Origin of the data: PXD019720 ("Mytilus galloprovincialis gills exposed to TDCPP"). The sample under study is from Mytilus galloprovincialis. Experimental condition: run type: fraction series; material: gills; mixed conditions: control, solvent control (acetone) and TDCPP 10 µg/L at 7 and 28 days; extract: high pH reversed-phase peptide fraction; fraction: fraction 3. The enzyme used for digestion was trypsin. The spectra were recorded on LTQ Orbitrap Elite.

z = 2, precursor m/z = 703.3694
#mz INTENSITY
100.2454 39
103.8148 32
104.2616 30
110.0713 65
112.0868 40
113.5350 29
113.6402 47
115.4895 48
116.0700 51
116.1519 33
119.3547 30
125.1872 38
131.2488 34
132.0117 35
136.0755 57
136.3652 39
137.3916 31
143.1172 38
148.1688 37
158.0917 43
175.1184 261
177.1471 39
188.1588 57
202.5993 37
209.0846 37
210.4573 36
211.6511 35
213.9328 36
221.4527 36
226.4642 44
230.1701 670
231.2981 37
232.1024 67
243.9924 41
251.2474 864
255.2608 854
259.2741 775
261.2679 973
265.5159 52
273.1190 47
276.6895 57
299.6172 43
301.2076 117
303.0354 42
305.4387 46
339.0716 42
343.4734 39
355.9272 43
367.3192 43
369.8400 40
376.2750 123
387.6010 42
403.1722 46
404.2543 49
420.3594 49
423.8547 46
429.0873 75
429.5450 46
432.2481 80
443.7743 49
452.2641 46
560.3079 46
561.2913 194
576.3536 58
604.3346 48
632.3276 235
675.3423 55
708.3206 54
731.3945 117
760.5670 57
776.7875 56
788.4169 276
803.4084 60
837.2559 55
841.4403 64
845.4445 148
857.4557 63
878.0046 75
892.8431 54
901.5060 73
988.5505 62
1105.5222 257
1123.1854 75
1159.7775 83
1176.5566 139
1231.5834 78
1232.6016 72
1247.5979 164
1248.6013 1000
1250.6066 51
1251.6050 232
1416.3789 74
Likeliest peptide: (tmt)-AMEAVGLQSDR
Reliability: 99%
Modifications: a TMT 6/10/11-plex tag on the N-terminus
Mass error: +0.6 ppm
Explained intensity: 25%
Taxon: Mytilus galloprovincialis
Order not fixed by the main ion series: Q8-D10
Marked peaks:
| m/z | ion |
|---|---|
| 175.12 | y1 |
| 675.34 | y6 |
| 845.44 | y8 |
| 1105.52 | y10 |
| 301.21 | b1 |
| 432.25 | b2 |
| 561.29 | b3 |
| 632.33 | b4 |
| 731.39 | b5 |
| 788.42 | b6 |
| 901.51 | b7 |
| 158.09 | y1-17 |
| 273.12 | y2-17 |
| 404.25 | a2 |
| 604.33 | a4 |
| 112.09 | imm(R-17) |
| 230.17 | whole tag |